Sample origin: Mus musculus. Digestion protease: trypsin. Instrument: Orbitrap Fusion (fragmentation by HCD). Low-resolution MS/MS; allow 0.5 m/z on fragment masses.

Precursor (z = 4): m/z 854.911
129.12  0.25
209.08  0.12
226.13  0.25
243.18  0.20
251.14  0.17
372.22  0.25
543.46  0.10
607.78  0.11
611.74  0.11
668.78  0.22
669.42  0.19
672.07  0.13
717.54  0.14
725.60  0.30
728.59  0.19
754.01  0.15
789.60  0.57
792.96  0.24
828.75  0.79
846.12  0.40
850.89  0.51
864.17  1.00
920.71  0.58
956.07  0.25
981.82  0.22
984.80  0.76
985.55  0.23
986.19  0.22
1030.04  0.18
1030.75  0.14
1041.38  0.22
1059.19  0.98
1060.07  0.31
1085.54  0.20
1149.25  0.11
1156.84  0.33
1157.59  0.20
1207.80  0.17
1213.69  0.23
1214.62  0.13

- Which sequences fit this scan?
  NKSEDSTKDDTDLGALAAEIEGAGAAKEQEPQK
Match confidence: 0.99

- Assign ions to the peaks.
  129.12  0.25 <y1-18>
209.08  0.12 <?>
226.13  0.25 <b2-17>
243.18  0.20 <b2>
251.14  0.17 <y4^2>
372.22  0.25 <y3>
543.46  0.10 <y10^2>
607.78  0.11 <?>
611.74  0.11 <b18^3 or b11^2>
668.78  0.22 <b12^2>
669.42  0.19 <?>
672.07  0.13 <y13^2>
717.54  0.14 <?>
725.60  0.30 <b13^2>
728.59  0.19 <y14^2>
754.01  0.15 <b14^2>
789.60  0.57 <b15^2>
792.96  0.24 <y15^2>
828.75  0.79 <y16^2>
846.12  0.40 <b16^2>
850.89  0.51 <?>
864.17  1.00 <y17^2>
920.71  0.58 <y18^2>
956.07  0.25 <y19^2>
981.82  0.22 <b19^2>
984.80  0.76 <y20^2>
985.55  0.23 <?>
986.19  0.22 <?>
1030.04  0.18 <?>
1030.75  0.14 <?>
1041.38  0.22 <y21^2>
1059.19  0.98 <y31^3>
1060.07  0.31 <?>
1085.54  0.20 <y10>
1149.25  0.11 <y23^2>
1156.84  0.33 <?>
1157.59  0.20 <b23-18^2>
1207.80  0.17 <?>
1213.69  0.23 <y12>
1214.62  0.13 <y12 13C>